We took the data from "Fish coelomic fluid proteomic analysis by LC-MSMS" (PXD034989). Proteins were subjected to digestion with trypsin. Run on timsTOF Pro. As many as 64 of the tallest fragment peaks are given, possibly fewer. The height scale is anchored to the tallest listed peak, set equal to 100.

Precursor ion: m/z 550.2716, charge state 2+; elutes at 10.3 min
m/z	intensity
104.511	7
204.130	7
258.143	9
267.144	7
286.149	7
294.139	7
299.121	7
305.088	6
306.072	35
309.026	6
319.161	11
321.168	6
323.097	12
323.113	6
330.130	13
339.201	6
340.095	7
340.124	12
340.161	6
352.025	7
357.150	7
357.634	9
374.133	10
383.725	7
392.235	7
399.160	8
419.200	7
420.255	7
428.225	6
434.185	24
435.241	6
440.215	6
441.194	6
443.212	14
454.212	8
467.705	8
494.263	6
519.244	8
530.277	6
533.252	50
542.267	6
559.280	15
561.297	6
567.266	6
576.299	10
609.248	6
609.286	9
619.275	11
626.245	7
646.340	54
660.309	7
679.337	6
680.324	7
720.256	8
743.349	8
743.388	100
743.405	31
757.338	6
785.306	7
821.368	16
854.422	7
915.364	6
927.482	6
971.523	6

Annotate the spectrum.
- y_2, 204.130
- y_3, 319.161
- internal VDD, 330.130
- internal QPL, 339.201
- b_3-17, 340.124
- internal NQP, 340.161
- b_3, 357.150
- y_4, 434.185
- internal LVDD, 443.212
- y_5, 533.252
- y_6, 646.340
- y_7, 743.388
- y_8-17, 854.422

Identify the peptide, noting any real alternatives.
{"NNQPLVDDGK": 0.99}

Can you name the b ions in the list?
b3.

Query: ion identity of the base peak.
The ion y_7 accounts for m/z 743.388: the last 7 residues (PLVDDGK), charge 1+.

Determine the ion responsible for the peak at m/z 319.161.
m/z 319.161 = y_3; the last 3 residues (DGK), charge 1+.